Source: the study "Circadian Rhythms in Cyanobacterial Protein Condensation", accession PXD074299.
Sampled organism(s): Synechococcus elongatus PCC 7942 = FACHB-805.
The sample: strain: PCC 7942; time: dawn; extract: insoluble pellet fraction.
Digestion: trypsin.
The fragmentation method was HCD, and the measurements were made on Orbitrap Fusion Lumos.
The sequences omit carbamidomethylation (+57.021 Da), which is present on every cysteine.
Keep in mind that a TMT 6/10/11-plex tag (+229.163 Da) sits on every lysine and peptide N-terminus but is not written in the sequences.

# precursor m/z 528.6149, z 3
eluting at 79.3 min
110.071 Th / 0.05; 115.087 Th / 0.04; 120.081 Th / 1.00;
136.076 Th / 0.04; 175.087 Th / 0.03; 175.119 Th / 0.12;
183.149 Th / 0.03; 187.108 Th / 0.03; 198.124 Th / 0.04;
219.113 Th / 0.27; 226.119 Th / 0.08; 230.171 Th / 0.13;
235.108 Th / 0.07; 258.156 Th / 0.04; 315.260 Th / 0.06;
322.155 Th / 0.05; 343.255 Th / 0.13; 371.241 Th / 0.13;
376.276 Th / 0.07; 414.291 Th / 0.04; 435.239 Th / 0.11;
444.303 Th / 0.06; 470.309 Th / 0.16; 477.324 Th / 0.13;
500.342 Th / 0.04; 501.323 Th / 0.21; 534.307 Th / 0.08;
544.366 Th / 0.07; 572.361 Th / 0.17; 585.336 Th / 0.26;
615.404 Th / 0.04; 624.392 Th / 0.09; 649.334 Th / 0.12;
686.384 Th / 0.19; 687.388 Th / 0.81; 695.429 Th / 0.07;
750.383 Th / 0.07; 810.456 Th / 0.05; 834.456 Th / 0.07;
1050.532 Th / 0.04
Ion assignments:
mz,ion
175.119,y1
322.155,y2
435.239,y3
534.307,y4
649.334,y5
750.383,y6
343.255,b1
444.303,b2
501.323,b3
572.361,b4
687.388,b5
834.456,b6
1050.532,b8
258.156,y2-CH4SO
371.241,y3-CH4SO
470.309,y4-CH4SO
585.336,y5-CH4SO
686.384,y6-CH4SO
315.260,a1
544.366,a4
120.081,F immonium
230.171,whole tag
Rank 1: ITGADFTDVLM(ox)R
Assignment confidence: firm
Error: +0.1 ppm
Matched intensity: 77%
Protein's organism: Synechococcus elongatus
Precursor neutral mass: 1582.823 Da
Order not shown by the fragments: none